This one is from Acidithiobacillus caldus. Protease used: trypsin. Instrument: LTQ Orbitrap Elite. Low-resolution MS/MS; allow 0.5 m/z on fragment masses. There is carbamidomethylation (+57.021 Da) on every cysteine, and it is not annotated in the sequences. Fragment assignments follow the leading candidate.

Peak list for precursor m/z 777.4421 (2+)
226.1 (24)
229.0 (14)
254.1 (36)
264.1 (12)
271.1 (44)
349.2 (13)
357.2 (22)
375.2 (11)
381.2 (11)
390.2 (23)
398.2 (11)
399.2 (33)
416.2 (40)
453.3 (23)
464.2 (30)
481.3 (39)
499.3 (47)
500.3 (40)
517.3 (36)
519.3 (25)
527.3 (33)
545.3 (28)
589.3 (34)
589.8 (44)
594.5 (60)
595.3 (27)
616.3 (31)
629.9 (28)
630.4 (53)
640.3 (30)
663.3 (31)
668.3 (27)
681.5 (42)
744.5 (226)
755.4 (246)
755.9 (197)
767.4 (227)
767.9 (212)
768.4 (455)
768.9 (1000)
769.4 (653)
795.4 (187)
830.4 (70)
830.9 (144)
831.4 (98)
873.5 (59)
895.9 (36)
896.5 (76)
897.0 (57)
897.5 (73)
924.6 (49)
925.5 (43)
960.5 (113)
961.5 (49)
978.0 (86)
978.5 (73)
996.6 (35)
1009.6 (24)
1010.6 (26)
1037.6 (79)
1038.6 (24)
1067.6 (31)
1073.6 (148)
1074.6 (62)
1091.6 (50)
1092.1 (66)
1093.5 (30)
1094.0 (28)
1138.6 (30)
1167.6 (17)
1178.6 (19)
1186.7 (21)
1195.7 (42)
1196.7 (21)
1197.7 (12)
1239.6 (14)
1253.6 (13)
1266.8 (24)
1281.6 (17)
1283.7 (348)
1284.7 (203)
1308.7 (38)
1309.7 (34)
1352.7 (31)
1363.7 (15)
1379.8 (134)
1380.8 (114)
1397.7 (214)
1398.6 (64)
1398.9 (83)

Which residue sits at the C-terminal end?
The residue is arginine (R).

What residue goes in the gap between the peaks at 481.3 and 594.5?
Difference 113.2, in line with leucine or isoleucine (L/I) (residue mass 113.1).

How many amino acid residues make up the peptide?
The peptide is 14 residues long.

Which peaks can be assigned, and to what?
y4 416.2; y5 517.3; y6 630.4; y7 744.5; y8 873.5; y9 960.5; y10 1073.6; y11 1186.7; y12 1283.7; y13 1397.7; b2 271.1; b4 481.3; b5 594.5; b6 681.5; b8 924.6; b9 1037.6; b10 1138.6; b11 1195.7; b12 1308.7; b13 1379.8; y4-NH3 399.2; y5-H2O 499.3; y12-NH3 1266.8; b2-NH3 254.1; b4-NH3 464.2; b6-H2O 663.3; a4 453.3; a9 1009.6; precursor-H2O²⁺ 768.4; b5 M+1 595.3; y9 M+1 961.5; b9 M+1 1038.6; y10 M+1 1074.6; b11 M+1 1196.7; y12 M+1 1284.7; b12 M+1 1309.7; y13 M+1 1398.6

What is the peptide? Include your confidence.
1) RNPILSENLTGLAR, 0.99

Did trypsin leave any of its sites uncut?
1 in total, after R1.

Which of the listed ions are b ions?
b2, b4, b5, b6, b8, b9, b10, b11, b12 and b13.